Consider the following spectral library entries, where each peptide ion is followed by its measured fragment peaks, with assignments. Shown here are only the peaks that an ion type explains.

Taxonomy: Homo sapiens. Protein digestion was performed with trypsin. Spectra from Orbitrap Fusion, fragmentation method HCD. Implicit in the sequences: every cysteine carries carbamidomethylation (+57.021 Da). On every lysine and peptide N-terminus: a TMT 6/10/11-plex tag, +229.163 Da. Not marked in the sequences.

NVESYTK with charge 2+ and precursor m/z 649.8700
136.075 43 Y immonium
230.170 999 whole tag
316.218 100 a1
344.212 451 b1
376.275 311 y1
415.284 152 a2
443.280 185 b2
477.321 179 y2
544.325 54 a3
572.323 233 b3
631.360 40 a4
640.388 113 y3
640.862 27 prec-H2O++
641.359 126 prec-NH3++
659.354 163 b4
727.418 197 y4
804.410 41 b5-H2O
822.417 103 b5
838.448 36 y5-H2O
856.462 159 y5
923.465 64 b6
955.528 125 y6
Certainty: 99%

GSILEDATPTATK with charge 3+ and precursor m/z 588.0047
145.097 45 int. AT-CO
155.081 48 int. AT-H2O
171.113 219 int. TP-CO
173.092 78 int. AT
181.097 143 int. TP-H2O
199.107 142 int. TP
227.067 66 int. ED-H2O
230.170 687 whole tag
245.077 75 int. ED
252.135 44 int. ATP-H2O
270.143 53 int. ATP
288.119 67 int. DAT
358.160 86 int. LED
364.728 77 y5-H2O++
365.220 59 y5-NH3++
373.732 173 y5++
374.223 193 b2
376.275 530 y1
459.312 224 a3
469.293 50 b3-H2O
477.323 499 y2
487.307 714 b3
530.344 70 y3-H2O
548.360 538 y3
572.393 52 a4
600.390 544 b4
631.395 100 y4-H2O
649.408 503 y4
701.437 54 a5
728.448 143 y5-H2O
729.431 309 b5
746.461 635 y5
826.451 48 b6-H2O
844.459 999 b6
915.496 329 b7
988.552 79 a8
998.531 71 b8-H2O
1016.546 116 b8
Certainty: 99%

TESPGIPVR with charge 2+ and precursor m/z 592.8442
158.092 66 y1-NH3
175.118 367 y1
230.170 999 whole tag
257.160 56 y2-NH3
303.220 41 a1
331.215 103 b1
354.212 217 y3-NH3
354.702 90 y7-NH3++
371.239 61 y3
460.257 110 b2
519.293 43 a3
547.291 107 b3
583.838 35 prec-H2O++
638.402 76 y6
701.366 286 b5
708.396 48 y7-NH3
725.429 145 y7
786.451 195 a6
814.448 196 b6
854.480 68 y8
Certainty: 99%

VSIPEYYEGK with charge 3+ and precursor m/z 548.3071
136.075 999 Y immonium
199.107 19 int. PE-CO
217.152 29 y2++
227.103 56 int. PE
230.170 253 whole tag
301.241 31 a1
329.239 54 b1
376.275 123 y1
416.270 203 b2
433.296 393 y2
501.361 102 a3
511.343 49 b3-H2O
529.352 297 b3
544.323 47 y3-H2O
562.338 268 y3
725.406 92 y4
727.457 84 a5
755.449 287 b5
890.511 43 a6
918.504 43 b6
Certainty: 99%

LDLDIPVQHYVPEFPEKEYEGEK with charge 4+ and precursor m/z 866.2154
120.080 56 F immonium
136.075 81 Y immonium
169.133 111 int. PV-CO
197.128 107 int. PV
199.107 50 int. PE-CO
227.102 145 int. PE
230.170 335 whole tag
266.124 60 int. QH
273.134 110 int. HY-CO
301.129 171 int. HY
325.186 218 int. PVQ
343.253 39 b1
374.168 52 int. PEF
376.275 132 y1
429.186 62 int. QHY
458.280 129 b2
562.338 162 y3
571.363 53 b3
622.350 38 b9-NH3++
625.307 43 int. PVQHY
630.859 237 b9++
670.875 75 y7++
686.390 924 b4
691.380 61 y4
712.391 102 b10++
771.480 58 a5
783.923 310 y9++
799.474 988 b5
854.445 100 y5
857.457 221 y10++
896.527 101 b6
921.978 65 y11++
961.496 47 y12-H2O++
970.504 999 y12++
983.485 72 y6
995.596 312 b7
1020.040 216 y13++
1095.661 64 a8
1101.574 78 y14++
1123.653 535 b8
1566.833 121 y9
1940.006 57 y12
Certainty: 99%